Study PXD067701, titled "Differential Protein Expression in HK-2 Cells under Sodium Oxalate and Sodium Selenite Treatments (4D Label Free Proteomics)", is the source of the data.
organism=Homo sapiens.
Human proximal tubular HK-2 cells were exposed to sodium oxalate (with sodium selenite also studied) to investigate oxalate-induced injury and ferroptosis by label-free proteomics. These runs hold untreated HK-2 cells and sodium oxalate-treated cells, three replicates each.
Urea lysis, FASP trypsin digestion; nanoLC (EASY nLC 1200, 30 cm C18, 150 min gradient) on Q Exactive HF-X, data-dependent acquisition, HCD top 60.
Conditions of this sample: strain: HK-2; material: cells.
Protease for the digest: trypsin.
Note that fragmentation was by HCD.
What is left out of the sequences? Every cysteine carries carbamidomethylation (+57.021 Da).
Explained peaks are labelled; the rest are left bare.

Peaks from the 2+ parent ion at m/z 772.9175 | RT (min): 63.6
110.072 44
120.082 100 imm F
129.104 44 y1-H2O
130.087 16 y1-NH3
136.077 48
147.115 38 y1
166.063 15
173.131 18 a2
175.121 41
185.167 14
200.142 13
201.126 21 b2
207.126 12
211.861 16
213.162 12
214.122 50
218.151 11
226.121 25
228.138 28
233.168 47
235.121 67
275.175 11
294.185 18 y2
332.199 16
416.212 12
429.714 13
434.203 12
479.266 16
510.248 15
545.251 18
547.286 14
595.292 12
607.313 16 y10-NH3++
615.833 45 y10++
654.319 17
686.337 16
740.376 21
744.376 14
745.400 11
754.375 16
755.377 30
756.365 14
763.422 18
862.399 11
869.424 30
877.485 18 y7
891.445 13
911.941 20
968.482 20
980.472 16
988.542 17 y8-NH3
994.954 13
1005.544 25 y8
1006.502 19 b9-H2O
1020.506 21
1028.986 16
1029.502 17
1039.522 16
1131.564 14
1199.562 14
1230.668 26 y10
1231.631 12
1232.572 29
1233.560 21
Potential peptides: {"LSNPQQEVQNIFK": "very strong"}
Elemental formula: C68H109N19O22
Theoretical neutral mass: 1543.7995 Da
Precursor error: +13.6 ppm
Intensity explained: 29%
Source protein: AP-2 complex subunit alpha-2 (AP2A2, O94973)
Taxon: Homo sapiens
Precursor neutral mass: 1543.820 Da
Cleavage: one end was not made by the enzyme